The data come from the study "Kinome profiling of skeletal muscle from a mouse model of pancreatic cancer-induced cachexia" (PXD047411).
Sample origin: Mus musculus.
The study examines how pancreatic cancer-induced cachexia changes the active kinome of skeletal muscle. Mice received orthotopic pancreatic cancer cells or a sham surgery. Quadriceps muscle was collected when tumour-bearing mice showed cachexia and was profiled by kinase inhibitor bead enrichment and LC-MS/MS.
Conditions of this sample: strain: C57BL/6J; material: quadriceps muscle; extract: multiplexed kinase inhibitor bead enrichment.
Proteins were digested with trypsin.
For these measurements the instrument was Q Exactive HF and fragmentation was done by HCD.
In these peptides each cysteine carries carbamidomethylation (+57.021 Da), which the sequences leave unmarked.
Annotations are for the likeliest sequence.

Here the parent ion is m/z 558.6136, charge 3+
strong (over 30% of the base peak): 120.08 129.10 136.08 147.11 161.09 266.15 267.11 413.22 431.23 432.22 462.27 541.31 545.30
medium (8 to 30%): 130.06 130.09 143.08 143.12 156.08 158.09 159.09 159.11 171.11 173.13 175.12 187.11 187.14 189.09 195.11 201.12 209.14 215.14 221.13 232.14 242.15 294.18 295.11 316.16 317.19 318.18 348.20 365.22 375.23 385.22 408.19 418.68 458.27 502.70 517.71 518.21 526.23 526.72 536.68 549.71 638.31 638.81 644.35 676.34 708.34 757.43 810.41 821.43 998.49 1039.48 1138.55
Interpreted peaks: [(175.12, "y1 +R"), (317.19, "y3 +AA"), (432.22, "y4 +D"), (545.30, "y5 +L"), (676.34, "y6 +M"), (1039.48, "y9 +AEY"), (1138.55, "y10 +V"), (638.31, "y11++ +H"), (189.09, "b2 +ST"), (318.18, "b6++"), (998.49, "b9 +AEY"), (158.09, "y1-NH3"), (161.09, "a2"), (348.20, "internal PLH"), (408.19, "internal YML"), (136.08, "imm Y"), (638.81, "y11++ 13C")]
Suggested sequence: STPLHVAEYMLDAAR [99%]
PTMs: none
Molecular formula: C73H116N20O23S
Theoretical neutral mass: 1672.8243 Da
Precursor error: -3.2 ppm
Explained intensity: 28%
Bonds covered: 9 of 14
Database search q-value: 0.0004
Peptide ends: one end was not made by the enzyme
Stretches of unproven order: S1-T2, P3-L4, A7-Y9